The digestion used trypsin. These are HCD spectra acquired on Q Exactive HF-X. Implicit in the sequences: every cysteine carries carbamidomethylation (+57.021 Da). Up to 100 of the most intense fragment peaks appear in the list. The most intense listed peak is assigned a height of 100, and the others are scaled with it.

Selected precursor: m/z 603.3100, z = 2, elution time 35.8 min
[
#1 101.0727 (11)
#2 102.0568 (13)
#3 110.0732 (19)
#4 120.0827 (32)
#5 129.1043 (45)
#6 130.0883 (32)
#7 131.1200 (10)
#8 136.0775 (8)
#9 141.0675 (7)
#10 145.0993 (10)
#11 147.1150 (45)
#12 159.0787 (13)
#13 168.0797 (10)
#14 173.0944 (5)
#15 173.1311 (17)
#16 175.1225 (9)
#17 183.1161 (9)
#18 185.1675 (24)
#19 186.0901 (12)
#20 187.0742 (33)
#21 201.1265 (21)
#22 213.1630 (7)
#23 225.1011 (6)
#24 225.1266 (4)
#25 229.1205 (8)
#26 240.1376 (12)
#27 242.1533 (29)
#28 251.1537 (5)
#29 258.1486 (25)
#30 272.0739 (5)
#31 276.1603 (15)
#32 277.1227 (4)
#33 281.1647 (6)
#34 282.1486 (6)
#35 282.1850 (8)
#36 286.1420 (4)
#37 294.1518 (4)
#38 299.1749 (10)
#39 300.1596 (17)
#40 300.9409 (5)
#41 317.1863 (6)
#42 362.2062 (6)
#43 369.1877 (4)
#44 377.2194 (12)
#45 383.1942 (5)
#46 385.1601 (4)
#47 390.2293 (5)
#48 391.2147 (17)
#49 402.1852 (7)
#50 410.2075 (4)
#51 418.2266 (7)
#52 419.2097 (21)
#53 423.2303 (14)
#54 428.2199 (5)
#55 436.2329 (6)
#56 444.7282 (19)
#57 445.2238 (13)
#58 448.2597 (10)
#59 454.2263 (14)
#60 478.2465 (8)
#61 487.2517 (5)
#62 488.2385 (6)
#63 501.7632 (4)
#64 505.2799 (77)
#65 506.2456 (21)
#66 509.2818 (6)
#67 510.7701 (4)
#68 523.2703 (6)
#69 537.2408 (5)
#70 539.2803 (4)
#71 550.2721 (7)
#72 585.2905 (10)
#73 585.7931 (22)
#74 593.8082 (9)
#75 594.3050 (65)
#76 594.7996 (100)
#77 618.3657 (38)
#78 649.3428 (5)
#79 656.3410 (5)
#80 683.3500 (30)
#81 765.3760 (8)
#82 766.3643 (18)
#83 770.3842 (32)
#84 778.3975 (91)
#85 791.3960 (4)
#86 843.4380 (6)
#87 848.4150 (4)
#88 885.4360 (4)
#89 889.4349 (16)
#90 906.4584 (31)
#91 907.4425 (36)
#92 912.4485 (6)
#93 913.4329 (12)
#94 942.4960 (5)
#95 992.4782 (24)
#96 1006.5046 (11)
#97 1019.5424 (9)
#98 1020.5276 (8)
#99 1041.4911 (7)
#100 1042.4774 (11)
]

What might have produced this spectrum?
QGLHSPYFEK (99%)

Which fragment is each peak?
594.7996 (precursor-NH3^2); 594.3050 (precursor-H2O^2); 129.1043 (y1-H2O); 147.1150 (y1); 907.4425 (y7); 770.3842 (y6); 130.0883 (y1-NH3); 120.0827 (immonium F); 683.3500 (y5); 258.1486 (y2-H2O); 506.2456 (b5-NH3); 419.2097 (b4-NH3); 110.0732 (immonium H); 766.3643 (b7-NH3); 889.4349 (y7-H2O); 276.1603 (y2); 454.2263 (y7^2); 423.2303 (y3); 445.2238 (y7-H2O^2); 102.0568 (immonium E); 913.4329 (b8-NH3); 186.0901 (b2); 101.0727 (a1); 1042.4774 (b9-NH3); 299.1749 (b3); 168.0797 (b2-H2O); 136.0775 (immonium Y); 1020.5276 (y8); 765.3760 (b7-H2O); 1041.4911 (b9-H2O); 418.2266 (b4-H2O); 912.4485 (b8-H2O); 225.1011 (int(HS)); 436.2329 (b4); 281.1647 (b3-H2O); 523.2703 (b5); 282.1486 (b3-NH3); 537.2408 (int(PYFE)); 383.1942 (b7-H2O^2); 251.1537 (int(LH)); 501.7632 (y8-H2O^2); 277.1227 (int(FE)); 539.2803 (y9^2); 510.7701 (y8^2)

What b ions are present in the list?
b2, b3, b4 and b5.

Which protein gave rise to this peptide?
Peptidase M16 (CNY62_03405, A0A1D2KBB4, Brochothrix thermosphacta), residues 439 to 448 (shared; other genes: 1).

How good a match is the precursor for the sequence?
Calculated m/z 603.3011 implies an error of +14.7 ppm.